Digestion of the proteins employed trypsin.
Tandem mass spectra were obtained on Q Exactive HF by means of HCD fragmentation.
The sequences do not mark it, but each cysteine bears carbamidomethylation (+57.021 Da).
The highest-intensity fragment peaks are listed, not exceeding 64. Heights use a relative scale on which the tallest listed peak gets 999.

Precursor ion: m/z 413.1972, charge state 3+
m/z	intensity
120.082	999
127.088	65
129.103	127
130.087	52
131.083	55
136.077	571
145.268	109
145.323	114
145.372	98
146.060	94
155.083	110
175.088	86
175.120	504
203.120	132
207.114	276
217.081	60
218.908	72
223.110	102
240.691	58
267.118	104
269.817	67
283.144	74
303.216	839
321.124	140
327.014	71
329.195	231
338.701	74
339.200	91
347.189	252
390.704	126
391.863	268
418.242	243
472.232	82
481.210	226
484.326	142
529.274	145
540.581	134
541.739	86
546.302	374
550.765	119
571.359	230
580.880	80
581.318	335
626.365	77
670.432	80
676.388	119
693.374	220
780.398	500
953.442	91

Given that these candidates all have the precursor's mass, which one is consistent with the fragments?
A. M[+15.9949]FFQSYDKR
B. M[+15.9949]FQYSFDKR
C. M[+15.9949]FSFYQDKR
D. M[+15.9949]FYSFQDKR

D, peptide M[+15.9949]FYSFQDKR.

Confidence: very strong, 99%
Explained peaks:
* 120.082 = imm. F
* 136.077 = imm. Y
* 175.120 = y1
* 267.118 = a2
* 303.216 = y2
* 347.189 = y5++
* 390.704 = y6++
* 391.863 = p-CH4SO+++
* 418.242 = y3
* 472.232 = y7++
* 481.210 = b4-CH4SO
* 529.274 = y4-NH3
* 546.302 = y4
* 693.374 = y5
* 780.398 = y6